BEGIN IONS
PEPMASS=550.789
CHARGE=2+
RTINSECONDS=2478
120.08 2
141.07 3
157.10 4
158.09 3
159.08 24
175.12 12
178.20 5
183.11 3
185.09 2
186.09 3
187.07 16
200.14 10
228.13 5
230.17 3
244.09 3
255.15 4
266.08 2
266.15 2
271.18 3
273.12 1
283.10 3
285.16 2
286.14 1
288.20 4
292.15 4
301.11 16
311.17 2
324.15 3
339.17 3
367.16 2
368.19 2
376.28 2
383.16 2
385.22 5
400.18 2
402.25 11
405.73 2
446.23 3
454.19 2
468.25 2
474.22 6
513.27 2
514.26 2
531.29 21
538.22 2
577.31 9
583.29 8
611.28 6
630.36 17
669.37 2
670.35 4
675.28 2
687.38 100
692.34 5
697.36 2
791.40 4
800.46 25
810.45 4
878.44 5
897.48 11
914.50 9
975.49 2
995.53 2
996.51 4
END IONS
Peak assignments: 175.12 is y1 +R, 288.20 is y2 +L, 402.25 is y3 +N, 531.29 is y4 +E, 630.36 is y5 +V, 687.38 is y6 +G, 800.46 is y7 +L, 914.50 is y8 +N, 187.07 is b2 +DA, 301.11 is b3 +N, 158.09 is y1-NH3, 271.18 is y2-NH3, 385.22 is y3-NH3, 513.27 is y4-H2O, 514.26 is y4-NH3, 669.37 is y6-H2O, 670.35 is y6-NH3, 897.48 is y8-NH3, 283.10 is b3-H2O, 454.19 is b5-NH3, 159.08 is a2, 273.12 is a3, 157.10 is int(GV), 186.09 is int(AN), 200.14 is int(NL-CO), 228.13 is int(NL), 244.09 is int(EN), 285.16 is int(NLG), 286.14 is int(GVE), 400.18 is int(GVEN)
Candidates:
  DANLGVENLR, 0.99
Modifications: none
Theoretical neutral mass: 1099.5622 Da
Explained intensity: 75%
Bond coverage: 8 of 9
Taxon: Mus musculus
Precursor neutral mass: 1099.563 Da

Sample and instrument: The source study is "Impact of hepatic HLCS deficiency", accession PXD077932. The biological material was derived from Mus musculus. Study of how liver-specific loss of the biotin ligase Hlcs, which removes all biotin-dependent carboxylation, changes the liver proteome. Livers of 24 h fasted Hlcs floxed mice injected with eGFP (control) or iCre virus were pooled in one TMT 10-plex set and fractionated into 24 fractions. Sample conditions: run type: fraction series; material: liver; genotype: Hlcs floxed; time: 24 h fasted; tmt mix: eGFP-injected control and iCre-injected Hlcs liver knockout; fraction: 23. Digest: trypsin. How were the spectra acquired? On Orbitrap Fusion Lumos, using HCD.